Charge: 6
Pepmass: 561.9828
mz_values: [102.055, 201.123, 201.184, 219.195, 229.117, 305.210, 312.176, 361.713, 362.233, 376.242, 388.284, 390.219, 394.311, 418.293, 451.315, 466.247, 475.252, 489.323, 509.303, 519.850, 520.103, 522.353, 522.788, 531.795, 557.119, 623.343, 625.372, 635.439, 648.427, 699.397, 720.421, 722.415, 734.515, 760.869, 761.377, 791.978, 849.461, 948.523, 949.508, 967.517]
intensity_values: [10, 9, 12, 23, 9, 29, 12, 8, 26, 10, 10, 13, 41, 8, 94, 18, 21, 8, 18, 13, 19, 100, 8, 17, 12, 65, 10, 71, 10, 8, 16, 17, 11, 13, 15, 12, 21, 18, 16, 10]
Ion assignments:
102.055 → imm. E
201.123 → int(SL)
229.117 → int(VE)
305.210 → tag ion
362.233 → b1
451.315 → y1
509.303 → b2
522.353 → y2
623.343 → b3
635.439 → y3
648.427 → y6++
720.421 → int(DTAK[+304.2054])
722.415 → b4
734.515 → y4
791.978 → y9++
949.508 → b7-H2O
967.517 → b7
Sequence: [+304.2054]-GFNVGTSLVEDDFVDTAK[+304.2054]EVLAK[+304.2054]
Reliability: firm, 99%
Precursor mass error: +1.3 ppm; Protein's organism: Phaeodactylum tricornutum; Order taken from the database: G5-S7, L8-V14, D15-A17, K18-E19

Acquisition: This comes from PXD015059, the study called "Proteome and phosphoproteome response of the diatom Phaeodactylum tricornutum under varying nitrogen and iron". Species sampled: Phaeodactylum tricornutum. The digest was prepared with trypsin. The instrument in this experiment was LTQ Orbitrap Velos.